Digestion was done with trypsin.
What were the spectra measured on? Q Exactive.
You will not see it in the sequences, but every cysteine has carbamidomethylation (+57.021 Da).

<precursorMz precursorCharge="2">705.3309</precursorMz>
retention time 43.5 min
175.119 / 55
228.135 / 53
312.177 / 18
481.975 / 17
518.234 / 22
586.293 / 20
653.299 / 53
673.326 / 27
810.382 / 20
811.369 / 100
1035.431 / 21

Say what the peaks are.
175.119 (y1 +R), 312.177 (y2 +H), 653.299 (y5 +PDE), 811.369 (y7 +GT), 518.234 (y9^2 +SH), 228.135 (b2 +LN)

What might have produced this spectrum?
{"LNFSHGTPDEHR": 0.99}

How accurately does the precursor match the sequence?
With a calculated m/z of 705.3315, the error comes to -0.8 ppm.